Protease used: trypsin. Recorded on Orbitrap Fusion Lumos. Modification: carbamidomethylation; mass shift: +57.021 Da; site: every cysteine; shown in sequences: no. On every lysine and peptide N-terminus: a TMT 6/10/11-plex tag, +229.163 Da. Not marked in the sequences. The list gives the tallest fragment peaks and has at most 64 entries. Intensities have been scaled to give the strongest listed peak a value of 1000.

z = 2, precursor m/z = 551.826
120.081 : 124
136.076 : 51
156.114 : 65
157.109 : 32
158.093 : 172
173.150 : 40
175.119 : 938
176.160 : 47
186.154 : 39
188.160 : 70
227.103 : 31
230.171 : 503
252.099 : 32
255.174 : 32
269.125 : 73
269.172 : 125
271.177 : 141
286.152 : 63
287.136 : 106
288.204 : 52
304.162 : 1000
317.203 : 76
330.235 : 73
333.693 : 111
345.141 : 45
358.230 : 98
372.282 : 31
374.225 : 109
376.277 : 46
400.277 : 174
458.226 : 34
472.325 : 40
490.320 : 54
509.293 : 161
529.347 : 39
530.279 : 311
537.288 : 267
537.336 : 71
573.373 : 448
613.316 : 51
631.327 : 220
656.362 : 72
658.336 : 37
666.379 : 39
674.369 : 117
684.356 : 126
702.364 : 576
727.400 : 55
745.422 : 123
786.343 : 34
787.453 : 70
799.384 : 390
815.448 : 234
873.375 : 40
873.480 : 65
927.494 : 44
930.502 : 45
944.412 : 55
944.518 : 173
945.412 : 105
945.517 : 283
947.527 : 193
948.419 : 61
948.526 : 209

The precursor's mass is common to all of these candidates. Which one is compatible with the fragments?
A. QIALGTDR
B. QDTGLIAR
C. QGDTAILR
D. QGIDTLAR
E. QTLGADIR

C

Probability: 0.99
Fragment annotation: 175.119 = y1, 702.364 = b5, 230.171 = whole tag, 573.373 = y5, 530.279 = b3, 815.448 = b6, 631.327 = b4, 158.093 = y1-NH3, 271.177 = y2-NH3, 684.356 = b5-H2O, 745.422 = y7, 674.369 = a5, 358.230 = b1, 330.235 = a1, 787.453 = a6, 288.204 = y2, 613.316 = b4-H2O, 345.141 = internal GDTA, 472.325 = y4, 157.109 = y1-H2O